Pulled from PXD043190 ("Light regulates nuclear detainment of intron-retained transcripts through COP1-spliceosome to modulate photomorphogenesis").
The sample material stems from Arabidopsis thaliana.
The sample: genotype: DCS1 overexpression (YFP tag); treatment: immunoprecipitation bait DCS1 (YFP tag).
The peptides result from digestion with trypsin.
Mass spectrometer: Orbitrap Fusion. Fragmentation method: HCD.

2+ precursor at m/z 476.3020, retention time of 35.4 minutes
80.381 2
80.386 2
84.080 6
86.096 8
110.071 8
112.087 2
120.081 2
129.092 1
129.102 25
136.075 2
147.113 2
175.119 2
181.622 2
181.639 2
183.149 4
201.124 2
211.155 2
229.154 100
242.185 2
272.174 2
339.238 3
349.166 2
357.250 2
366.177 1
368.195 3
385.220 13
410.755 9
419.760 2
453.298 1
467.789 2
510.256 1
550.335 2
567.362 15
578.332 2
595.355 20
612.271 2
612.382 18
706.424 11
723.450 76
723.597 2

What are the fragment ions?
y2 at 229.154, y3 at 357.250, b3 at 385.220, b5 at 595.355, b6 at 723.450, b7²⁺ at 410.755, y3-H2O at 339.238, b3-NH3 at 368.195, b5-NH3 at 578.332, b6-NH3 at 706.424, a5 at 567.362, precursor-NH3²⁺ at 467.789, internal LK at 242.185, K-NH3 immonium at 84.080, L/I immonium at 86.096, R-NH3 immonium at 112.087

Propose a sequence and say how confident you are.
RVEPLKPL - 95%

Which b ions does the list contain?
b3, b5, b6 and b7.

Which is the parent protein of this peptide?
NADPH--cytochrome P450 reductase 2 (ATR2, Q9SUM3), residues 82 to 89 (not unique: other genes encoding it, 2).